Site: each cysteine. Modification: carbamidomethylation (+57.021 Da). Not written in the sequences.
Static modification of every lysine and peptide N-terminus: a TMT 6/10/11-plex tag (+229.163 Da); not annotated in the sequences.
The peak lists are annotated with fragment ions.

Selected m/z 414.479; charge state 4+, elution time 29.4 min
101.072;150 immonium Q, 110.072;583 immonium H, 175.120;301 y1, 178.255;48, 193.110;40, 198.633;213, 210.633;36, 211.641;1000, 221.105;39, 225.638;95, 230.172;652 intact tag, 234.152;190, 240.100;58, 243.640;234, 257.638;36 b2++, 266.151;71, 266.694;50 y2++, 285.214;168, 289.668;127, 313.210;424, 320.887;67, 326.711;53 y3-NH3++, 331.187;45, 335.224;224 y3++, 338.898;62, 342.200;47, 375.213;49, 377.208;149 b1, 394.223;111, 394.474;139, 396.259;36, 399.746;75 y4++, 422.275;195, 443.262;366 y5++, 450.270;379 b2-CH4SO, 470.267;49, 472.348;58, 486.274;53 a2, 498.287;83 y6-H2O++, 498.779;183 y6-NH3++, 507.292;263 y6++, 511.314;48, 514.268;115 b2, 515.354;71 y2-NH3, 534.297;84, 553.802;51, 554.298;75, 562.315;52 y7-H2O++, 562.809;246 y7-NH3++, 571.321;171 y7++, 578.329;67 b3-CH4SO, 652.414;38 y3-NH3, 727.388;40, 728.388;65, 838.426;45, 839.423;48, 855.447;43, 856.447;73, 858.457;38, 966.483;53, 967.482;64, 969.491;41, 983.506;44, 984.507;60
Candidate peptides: {"M[Oxidation]HQQSEHKR": 0.99}
Mods: oxidation on M1
Chemical formula: C63[13C]8H117N21[15N]2O20S
Calculated monoisotopic mass: 1653.8775 Da
Backbone bonds with an ion: 8 of 8
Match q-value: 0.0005
From protein: NH(3)-dependent NAD(+) synthetase (nadE, B8FWX5)
Position in protein: 233-241
Species: Desulfitobacterium hafniense
Measured neutral mass: 1653.887 Da
Residues the ladder does not order: none

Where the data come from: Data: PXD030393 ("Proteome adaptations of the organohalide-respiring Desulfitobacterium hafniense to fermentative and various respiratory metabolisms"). Species: Desulfitobacterium hafniense DCB-2. Sample details: strain: DCB-2; material: cells; extract: OFF-Gel peptide fraction; fraction: 12. Cleavage enzyme: trypsin. Setup: Orbitrap Fusion Lumos, HCD.